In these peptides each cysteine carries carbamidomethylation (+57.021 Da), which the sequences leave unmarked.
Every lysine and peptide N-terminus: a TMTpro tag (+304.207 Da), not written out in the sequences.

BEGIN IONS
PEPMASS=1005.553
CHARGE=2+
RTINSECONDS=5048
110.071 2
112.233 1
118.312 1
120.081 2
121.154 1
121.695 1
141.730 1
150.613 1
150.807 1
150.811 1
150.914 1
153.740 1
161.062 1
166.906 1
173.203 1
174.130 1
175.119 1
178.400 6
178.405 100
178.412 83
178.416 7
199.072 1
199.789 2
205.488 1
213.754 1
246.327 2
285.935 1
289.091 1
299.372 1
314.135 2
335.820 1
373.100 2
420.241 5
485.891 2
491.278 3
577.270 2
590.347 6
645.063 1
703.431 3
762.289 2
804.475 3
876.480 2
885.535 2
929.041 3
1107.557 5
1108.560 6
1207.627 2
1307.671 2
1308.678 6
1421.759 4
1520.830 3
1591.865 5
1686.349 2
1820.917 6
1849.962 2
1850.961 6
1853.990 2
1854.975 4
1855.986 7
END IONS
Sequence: DAVITVPVFFNQAER (0.90)
Monoisotopic mass: 2009.0907 Da
From protein: Hypoxia up-regulated protein 1 (HYOU1, Q9Y4L1)
Position in protein: 171-185
Fragment matches:
120.081  Imm-F
175.119  y1
420.241  b1
491.278  b2
590.347  b3
703.431  b4
804.475  b5
885.535  b6-H2O
1107.557  y9
1108.560  y9 iso1
1307.671  y11

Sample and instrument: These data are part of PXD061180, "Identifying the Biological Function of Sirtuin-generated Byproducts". Origin (species): Homo sapiens. Experimental condition: strain: HCT116; material: cell lysate; extract: soluble fraction after 48-58 °C heat gradient; multiplexed treatments: water control, O-acetyl-ADP-ribose, ADP-ribose, nicotinamide, NAD, AMP (1 mM each). For digestion, trypsin was used. Fragmentation: HCD; instrument: Orbitrap Fusion Lumos.